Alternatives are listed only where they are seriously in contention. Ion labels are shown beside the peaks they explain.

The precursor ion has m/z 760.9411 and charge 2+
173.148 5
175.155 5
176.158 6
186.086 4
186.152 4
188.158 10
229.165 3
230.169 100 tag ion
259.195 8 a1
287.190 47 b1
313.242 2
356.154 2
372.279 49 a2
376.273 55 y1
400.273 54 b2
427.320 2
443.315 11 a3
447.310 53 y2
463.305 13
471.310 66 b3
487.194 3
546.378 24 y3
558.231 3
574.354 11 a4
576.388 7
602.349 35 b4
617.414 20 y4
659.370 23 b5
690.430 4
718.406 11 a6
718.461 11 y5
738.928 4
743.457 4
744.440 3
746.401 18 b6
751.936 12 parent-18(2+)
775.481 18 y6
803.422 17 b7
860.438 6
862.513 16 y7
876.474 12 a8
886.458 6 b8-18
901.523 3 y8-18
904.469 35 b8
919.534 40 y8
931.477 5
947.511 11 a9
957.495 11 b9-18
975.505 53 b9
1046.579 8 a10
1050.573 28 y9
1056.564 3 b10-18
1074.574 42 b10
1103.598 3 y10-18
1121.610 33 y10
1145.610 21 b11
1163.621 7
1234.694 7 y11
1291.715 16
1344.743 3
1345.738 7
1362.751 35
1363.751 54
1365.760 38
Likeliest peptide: [TMT6plex]-GIAMGSGTAVAK[TMT6plex] (0.99)
Mass error: -8.0 ppm; Explained intensity: 79%; Backbone bonds with an ion: 11 of 11; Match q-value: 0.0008; Termini: one end was not made by the enzyme

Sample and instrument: They suggest casein labelled with tandem mass tags (TMT) and measured in four runs, possibly as a method or standard test. The proteins had been digested by trypsin. Fragmentation = HCD.